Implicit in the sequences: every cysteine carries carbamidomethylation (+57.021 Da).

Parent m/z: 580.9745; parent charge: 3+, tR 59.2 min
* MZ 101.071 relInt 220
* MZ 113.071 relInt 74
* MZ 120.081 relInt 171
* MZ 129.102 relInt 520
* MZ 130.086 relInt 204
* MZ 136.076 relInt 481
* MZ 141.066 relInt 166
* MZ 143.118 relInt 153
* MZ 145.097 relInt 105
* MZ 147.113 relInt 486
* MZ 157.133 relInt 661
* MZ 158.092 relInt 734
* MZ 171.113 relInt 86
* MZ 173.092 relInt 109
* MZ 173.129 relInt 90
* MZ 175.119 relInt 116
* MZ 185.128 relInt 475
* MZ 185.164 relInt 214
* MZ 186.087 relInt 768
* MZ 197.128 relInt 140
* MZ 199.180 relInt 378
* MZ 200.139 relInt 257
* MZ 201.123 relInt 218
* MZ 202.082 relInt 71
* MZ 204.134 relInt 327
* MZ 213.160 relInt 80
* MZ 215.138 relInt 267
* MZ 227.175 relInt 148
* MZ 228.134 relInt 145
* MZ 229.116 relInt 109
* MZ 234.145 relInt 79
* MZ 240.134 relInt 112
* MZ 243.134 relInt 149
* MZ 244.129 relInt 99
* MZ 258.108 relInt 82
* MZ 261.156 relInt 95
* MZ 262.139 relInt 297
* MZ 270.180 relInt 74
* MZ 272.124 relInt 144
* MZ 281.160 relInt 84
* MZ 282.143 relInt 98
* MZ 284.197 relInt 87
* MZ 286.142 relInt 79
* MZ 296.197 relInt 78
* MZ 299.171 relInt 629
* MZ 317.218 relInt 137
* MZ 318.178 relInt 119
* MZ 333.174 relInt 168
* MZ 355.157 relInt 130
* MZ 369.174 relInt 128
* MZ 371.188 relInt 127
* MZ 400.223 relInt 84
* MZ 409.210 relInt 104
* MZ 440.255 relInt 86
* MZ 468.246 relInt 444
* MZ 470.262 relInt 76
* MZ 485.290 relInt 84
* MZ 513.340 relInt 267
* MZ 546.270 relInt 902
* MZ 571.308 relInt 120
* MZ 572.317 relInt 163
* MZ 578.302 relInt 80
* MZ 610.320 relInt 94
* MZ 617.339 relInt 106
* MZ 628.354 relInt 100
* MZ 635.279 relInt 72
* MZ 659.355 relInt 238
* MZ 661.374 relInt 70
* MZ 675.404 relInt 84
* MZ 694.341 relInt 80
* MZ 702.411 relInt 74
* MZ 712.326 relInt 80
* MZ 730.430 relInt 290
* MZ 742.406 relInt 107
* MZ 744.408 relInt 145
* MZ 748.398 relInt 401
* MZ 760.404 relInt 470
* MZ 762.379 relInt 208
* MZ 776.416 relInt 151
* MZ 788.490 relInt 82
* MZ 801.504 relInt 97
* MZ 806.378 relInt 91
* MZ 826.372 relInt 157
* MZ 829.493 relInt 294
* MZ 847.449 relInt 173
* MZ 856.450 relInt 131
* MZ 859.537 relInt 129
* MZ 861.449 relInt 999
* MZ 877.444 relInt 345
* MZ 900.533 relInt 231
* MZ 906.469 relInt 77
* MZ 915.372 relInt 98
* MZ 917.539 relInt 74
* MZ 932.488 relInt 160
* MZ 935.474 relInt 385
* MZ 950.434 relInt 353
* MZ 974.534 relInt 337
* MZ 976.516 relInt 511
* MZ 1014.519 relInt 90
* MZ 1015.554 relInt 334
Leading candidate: IEQVASVSANNDPVIGK 90%
PTMs: none
Elemental formula: C74H125N21O27
Backbone bonds with an ion: 10 of 16
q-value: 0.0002
Precursor neutral mass: 1739.902 Da
Residues whose order the peaks leave open: I1-E2, A5-V7, S8-A9, N11-D12, P13-V14
Peak assignments: y1 = 147.113, y2 = 204.134, y3 = 317.218, y5 = 513.340, y7 = 742.406, y8 = 856.450, y10 = 1014.519, b2 = 243.134, b3 = 371.188, b4 = 470.262, y1-H2O = 129.102, y1-NH3 = 130.086, b6-H2O = 610.320, a2 = 215.138, imm Q = 101.071
Apparently also in the isolation window: NALTTLPMGGGK, 2+, precursor 580.31. Ions: b2 = 186.087, y3 = 261.156, b3 = 299.171, y4 = 318.178, y6 = 546.270, y7 = 659.355, y8 = 760.404, y9 = 861.449, y10 = 974.534

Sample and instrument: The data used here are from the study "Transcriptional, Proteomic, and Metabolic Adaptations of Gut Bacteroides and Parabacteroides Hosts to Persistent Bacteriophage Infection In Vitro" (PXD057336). Digestion protease: trypsin. Run on Orbitrap Exploris 480, fragmented with HCD.